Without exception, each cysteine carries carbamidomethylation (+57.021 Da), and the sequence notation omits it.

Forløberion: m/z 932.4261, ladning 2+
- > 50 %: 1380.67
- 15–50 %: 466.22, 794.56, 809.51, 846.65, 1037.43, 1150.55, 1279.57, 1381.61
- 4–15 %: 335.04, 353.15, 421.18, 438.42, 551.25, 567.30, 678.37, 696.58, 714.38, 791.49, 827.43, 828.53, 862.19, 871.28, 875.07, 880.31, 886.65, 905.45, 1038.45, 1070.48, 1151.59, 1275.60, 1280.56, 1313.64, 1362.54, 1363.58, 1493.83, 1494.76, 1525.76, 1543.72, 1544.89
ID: DGPTITELNENETEKSS
Match confidence: 99%
Mods: none | Precursor error: -0.3 ppm | Matched intensity: 84% | Bond coverage: 10 of 16 | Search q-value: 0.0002 | From protein: Uncharacterized protein C589.06c (SPAC589.06c, Q9HDZ8) | Residues the ladder does not order: P3-T4, N9-E10, N11-E12, T13-E14, K15-S17
Matched peaks: 551.25 (y(5)), 794.56 (y(7)), 1037.43 (y(9)), 1150.55 (y(10)), 1279.57 (y(11)), 1380.67 (y(12)), 1493.83 (y(13)), 846.65 (y(15) 2+), 875.07 (y(16) 2+), 714.38 (b(7)), 827.43 (b(8)), 1070.48 (b(10)), 1313.64 (b(12)), 1543.72 (b(14)), 905.45 (y(8)-H2O), 1362.54 (y(12)-H2O), 1363.58 (y(12)-NH3), 353.15 (b(4)-H2O), 466.22 (b(5)-H2O), 567.30 (b(6)-H2O), 809.51 (b(8)-H2O), 1525.76 (b(14)-H2O), 828.53 (b(8) isotope), 1038.45 (y(9) isotope), 1151.59 (y(10) isotope), 1280.56 (y(11) isotope), 1381.61 (y(12) isotope), 1494.76 (y(13) isotope), 1544.89 (b(14) isotope)

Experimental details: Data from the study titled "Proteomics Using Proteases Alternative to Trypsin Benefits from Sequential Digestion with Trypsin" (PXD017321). The sample derives from Schizosaccharomyces pombe OY26. The sample: strain: oy26; material: whole cell lysate; extract: in-gel digest with AspN. Digestion was done with Asp-N. MS/MS on LTQ Orbitrap Elite, fragmentation by CID. Fragment tolerance: 0.5 m/z.